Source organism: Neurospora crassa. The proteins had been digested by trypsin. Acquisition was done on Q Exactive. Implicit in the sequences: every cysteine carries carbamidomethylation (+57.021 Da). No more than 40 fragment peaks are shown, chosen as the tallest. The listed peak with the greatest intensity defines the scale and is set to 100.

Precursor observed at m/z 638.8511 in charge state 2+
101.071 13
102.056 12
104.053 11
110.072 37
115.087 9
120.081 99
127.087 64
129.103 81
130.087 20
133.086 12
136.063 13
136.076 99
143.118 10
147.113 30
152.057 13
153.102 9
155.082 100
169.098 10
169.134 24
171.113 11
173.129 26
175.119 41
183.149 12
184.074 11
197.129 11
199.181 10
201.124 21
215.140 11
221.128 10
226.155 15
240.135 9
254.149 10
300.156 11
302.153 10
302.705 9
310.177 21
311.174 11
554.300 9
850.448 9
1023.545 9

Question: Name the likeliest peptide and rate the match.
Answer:
- GPVGLEGLMIYK (0.99)

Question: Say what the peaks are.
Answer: 102.056 -> immonium E | 104.053 -> immonium M | 127.087 -> a2 | 129.103 -> y1-H2O | 130.087 -> y1-NH3 | 136.076 -> immonium Y | 143.118 -> int. GL-CO | 147.113 -> y1 | 155.082 -> b2 | 169.134 -> int. PV-CO | 171.113 -> int. GL | 197.129 -> int. PV | 226.155 -> a3 | 254.149 -> b3 | 300.156 -> int. GLE | 302.153 -> int. GLM | 310.177 -> y2 | 311.174 -> b4 | 554.300 -> y4 | 1023.545 -> y9